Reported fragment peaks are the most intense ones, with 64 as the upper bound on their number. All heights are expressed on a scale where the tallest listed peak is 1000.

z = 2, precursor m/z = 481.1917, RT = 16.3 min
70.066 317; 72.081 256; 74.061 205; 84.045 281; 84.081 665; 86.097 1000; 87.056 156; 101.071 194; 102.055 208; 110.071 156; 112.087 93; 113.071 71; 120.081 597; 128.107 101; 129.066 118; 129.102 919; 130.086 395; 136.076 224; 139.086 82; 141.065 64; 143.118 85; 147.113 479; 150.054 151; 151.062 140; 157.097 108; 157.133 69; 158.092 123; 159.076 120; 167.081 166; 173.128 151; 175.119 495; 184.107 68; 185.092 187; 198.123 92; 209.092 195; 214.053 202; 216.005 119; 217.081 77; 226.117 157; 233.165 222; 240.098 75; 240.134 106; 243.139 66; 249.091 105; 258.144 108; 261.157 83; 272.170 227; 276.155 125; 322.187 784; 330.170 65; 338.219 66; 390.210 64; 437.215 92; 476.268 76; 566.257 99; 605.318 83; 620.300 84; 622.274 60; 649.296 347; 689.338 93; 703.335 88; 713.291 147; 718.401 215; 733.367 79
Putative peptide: TM[+15.9949]M[+15.9949]EDFR (almost certain)
Molecular formula: C38H60N10O15S2; Calculated monoisotopic mass: 960.3681 Da; Matched intensity: 29%; Cleavages seen: 5 of 6; Protein match: Eukaryotic translation initiation factor 3 subunit B (EIF3B, P55884); Organism: Homo sapiens; Measured neutral mass: 960.369 Da
Identified fragments:
- 175.12: y1 +R
- 322.19: y2 +F
- 437.22: y3 +D
- 566.26: y4 +E
- 713.29: y5 +M[+15.9949]
- 249.09: b2 +TM[+15.9949]
- 158.09: y1-NH3
- 649.30: y5-CH4SO
- 185.09: b2-CH4SO
- 74.06: a1
- 84.05: immonium E-H2O
- 102.06: immonium E
- 112.09: immonium R-NH3
- 120.08: immonium F

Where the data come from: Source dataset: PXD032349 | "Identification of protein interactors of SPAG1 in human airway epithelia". Organism of origin: Homo sapiens. Protease for the digest: trypsin. The instrument was Q Exactive HF, and the fragmentation method was HCD.